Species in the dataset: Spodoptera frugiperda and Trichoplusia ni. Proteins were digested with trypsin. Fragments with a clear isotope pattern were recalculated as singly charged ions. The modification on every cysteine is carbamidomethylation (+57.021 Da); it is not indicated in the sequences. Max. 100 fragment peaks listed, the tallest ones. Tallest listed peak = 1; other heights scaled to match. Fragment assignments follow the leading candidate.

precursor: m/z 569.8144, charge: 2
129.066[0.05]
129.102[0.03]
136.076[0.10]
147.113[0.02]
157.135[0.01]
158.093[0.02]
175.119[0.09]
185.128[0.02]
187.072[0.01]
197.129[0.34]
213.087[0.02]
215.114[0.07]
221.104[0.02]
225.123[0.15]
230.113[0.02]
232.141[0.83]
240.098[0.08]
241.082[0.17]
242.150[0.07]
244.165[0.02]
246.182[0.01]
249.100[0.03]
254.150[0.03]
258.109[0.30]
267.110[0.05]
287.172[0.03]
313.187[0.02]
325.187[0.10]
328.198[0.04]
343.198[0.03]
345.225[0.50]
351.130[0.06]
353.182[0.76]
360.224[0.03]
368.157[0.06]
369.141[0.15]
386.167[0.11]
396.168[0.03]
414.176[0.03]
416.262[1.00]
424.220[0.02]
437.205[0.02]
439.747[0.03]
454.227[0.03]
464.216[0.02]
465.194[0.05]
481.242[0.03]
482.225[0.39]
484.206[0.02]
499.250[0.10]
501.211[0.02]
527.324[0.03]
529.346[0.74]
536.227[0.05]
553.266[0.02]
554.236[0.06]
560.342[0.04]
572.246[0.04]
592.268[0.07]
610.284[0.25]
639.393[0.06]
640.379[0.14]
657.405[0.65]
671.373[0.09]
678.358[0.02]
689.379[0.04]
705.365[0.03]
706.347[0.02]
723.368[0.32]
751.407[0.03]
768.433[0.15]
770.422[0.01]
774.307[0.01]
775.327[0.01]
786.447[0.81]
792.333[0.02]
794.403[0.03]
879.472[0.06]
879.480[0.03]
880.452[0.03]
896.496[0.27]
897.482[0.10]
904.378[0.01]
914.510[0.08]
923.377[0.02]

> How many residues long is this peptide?
10 residues in total.

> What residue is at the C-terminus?
R = arginine.

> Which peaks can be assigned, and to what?
175.12 -> y1, 232.14 -> y2, 345.23 -> y3, 416.26 -> y4, 529.35 -> y5, 657.41 -> y6, 786.45 -> y7, 914.51 -> y8, 225.12 -> b2, 353.18 -> b3, 482.23 -> b4, 610.28 -> b5, 723.37 -> b6, 794.40 -> b7, 158.09 -> y1-NH3, 215.11 -> y2-NH3, 328.20 -> y3-NH3, 640.38 -> y6-NH3, 768.43 -> y7-H2O, 896.50 -> y8-H2O, 897.48 -> y8-NH3, 464.22 -> b4-H2O, 465.19 -> b4-NH3, 592.27 -> b5-H2O, 706.35 -> b6-NH3, 197.13 -> a2, 325.19 -> a3, 454.23 -> a4, 157.14 -> internal LA-CO, 185.13 -> internal LA, 230.11 -> internal QE-CO, 240.10 -> internal QE-H2O, 242.15 -> internal IQ, 258.11 -> internal QE, 313.19 -> internal QLA, 368.16 -> internal QEQ-H2O, 386.17 -> internal QEQ, 499.25 -> internal IQEQ

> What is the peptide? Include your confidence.
1. [-17.0265]-QIQEQLAIGR 99%